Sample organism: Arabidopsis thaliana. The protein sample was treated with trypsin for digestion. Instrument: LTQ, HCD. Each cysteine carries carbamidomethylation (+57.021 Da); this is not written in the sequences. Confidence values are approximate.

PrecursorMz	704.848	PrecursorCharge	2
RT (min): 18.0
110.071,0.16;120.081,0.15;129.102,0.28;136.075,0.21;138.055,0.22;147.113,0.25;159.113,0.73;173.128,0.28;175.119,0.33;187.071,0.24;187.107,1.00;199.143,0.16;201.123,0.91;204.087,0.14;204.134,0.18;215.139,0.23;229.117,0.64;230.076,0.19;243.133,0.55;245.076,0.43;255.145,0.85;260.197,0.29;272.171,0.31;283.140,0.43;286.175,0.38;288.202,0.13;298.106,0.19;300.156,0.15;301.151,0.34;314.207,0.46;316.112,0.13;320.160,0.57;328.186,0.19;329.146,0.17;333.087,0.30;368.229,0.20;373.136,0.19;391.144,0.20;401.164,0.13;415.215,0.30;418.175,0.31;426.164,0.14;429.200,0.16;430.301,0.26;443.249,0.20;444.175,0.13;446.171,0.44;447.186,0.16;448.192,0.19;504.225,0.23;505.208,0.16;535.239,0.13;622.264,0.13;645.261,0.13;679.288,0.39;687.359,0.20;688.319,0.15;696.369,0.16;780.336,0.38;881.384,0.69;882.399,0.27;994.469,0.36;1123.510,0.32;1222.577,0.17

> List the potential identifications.
SVVELTTGSSEDGK, probability 90%

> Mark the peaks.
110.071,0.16 ?;120.081,0.15 ?;129.102,0.28 y1-18;136.075,0.21 ?;138.055,0.22 ?;147.113,0.25 y1;159.113,0.73 a2;173.128,0.28 ?;175.119,0.33 ?;187.071,0.24 ?;187.107,1.00 b2;199.143,0.16 ?;201.123,0.91 ?;204.087,0.14 ?;204.134,0.18 y2;215.139,0.23 ?;229.117,0.64 ?;230.076,0.19 ?;243.133,0.55 ?;245.076,0.43 ?;255.145,0.85 ?;260.197,0.29 ?;272.171,0.31 ?;283.140,0.43 ?;286.175,0.38 b3;288.202,0.13 ?;298.106,0.19 ?;300.156,0.15 ?;301.151,0.34 y3-18;314.207,0.46 ?;316.112,0.13 ?;320.160,0.57 ?;328.186,0.19 internal-VVE;329.146,0.17 ?;333.087,0.30 ?;368.229,0.20 ?;373.136,0.19 ?;391.144,0.20 ?;401.164,0.13 ?;415.215,0.30 b4;418.175,0.31 ?;426.164,0.14 ?;429.200,0.16 ?;430.301,0.26 ?;443.249,0.20 internal-VELT;444.175,0.13 ?;446.171,0.44 ?;447.186,0.16 ?;448.192,0.19 ?;504.225,0.23 ?;505.208,0.16 ?;535.239,0.13 y5;622.264,0.13 y6;645.261,0.13 ?;679.288,0.39 y7;687.359,0.20 ?;688.319,0.15 ?;696.369,0.16 ?;780.336,0.38 y8;881.384,0.69 y9;882.399,0.27 ?;994.469,0.36 y10;1123.510,0.32 y11;1222.577,0.17 y12

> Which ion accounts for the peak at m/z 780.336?
m/z 780.336: y8, the last 8 residues (TGSSEDGK), charge 1+.